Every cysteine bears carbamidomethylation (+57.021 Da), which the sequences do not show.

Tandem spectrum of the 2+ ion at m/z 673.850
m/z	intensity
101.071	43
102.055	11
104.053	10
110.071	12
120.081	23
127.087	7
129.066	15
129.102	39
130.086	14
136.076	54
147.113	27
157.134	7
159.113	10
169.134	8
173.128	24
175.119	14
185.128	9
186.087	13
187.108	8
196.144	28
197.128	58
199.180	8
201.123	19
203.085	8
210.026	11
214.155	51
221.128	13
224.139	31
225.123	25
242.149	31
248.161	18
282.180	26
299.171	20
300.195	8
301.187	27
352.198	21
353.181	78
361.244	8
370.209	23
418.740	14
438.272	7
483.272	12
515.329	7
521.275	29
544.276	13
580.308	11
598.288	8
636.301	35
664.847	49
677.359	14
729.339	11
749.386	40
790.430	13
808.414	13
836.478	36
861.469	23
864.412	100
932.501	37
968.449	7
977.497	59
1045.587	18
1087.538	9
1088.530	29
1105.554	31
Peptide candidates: {"QLQIDIDCLTK": "99%"}
PTMs: only the fixed ones
Monoisotopic mass: 1345.6912 Da
Bond coverage: 9 of 10
From protein: TGF-beta-activated kinase 1 and MAP3K7-binding protein 2 (TAB2, Q9NYJ8)
Fragment assignments: 101.071: a1, 129.102: y1-H2O, 130.086: y1-NH3, 147.113: y1, 214.155: a2, 224.139: b2-H2O, 225.123: b2-NH3, 242.149: b2, 248.161: y2, 352.198: b3-H2O, 353.181: b3-NH3, 361.244: y3, 370.209: b3, 521.275: y4, 544.276: y9-H2O^2+, 580.308: b5-H2O, 636.301: y5, 664.847: precursor-H2O^2+, 749.386: y6, 808.414: b7-H2O, 864.412: y7, 968.449: b8-H2O, 977.497: y8, 1087.538: y9-H2O, 1088.530: y9-NH3, 1105.554: y9

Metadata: Species: Homo sapiens. Sample conditions: material: cell line; strain: PEO1. The digest was prepared with trypsin. Fragmentation | HCD.